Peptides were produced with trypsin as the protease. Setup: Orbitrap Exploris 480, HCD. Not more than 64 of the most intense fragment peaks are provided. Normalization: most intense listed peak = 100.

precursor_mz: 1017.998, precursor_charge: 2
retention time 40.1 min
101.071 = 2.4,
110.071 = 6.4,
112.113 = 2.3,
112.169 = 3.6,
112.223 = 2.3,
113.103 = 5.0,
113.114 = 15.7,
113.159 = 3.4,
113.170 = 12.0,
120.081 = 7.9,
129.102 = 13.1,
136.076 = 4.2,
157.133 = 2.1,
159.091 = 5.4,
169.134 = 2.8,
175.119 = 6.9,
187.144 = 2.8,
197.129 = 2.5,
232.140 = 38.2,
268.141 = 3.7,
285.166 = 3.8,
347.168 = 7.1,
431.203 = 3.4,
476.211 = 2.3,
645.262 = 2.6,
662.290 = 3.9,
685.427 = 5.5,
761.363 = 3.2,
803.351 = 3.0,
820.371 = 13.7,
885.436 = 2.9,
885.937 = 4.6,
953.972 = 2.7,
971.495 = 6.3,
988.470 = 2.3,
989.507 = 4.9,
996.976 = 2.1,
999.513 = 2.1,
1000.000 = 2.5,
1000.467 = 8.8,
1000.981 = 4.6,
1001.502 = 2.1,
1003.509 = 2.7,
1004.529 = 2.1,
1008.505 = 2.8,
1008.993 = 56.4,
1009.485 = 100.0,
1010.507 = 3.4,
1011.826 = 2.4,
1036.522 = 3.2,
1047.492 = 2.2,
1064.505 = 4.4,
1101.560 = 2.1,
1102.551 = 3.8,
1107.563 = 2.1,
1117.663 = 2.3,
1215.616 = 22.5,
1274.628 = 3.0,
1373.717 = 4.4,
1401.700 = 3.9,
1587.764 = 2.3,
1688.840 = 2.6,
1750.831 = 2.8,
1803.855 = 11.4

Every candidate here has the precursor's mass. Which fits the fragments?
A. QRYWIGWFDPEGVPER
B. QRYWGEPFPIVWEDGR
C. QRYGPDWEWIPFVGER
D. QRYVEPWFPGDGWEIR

Candidate B, QRYWGEPFPIVWEDGR.

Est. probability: 99%
Annotated peaks: {"101.07": "a1", "120.08": "F immonium", "136.08": "Y immonium", "159.09": "W immonium", "175.12": "y1", "232.14": "y2", "268.14": "b2-17", "285.17": "b2", "347.17": "y3", "431.20": "b3-17", "476.21": "y4", "645.26": "y5-17", "662.29": "y5", "761.36": "y6", "803.35": "b6-17", "820.37": "b6", "953.97": "y15^2", "971.50": "y8", "1008.99": "precursor-18^2", "1009.49": "precursor-17^2", "1064.51": "b8", "1215.62": "y10", "1274.63": "b10", "1373.72": "b11", "1401.70": "y12", "1587.76": "y13", "1688.84": "b13", "1750.83": "y14", "1803.86": "b14"}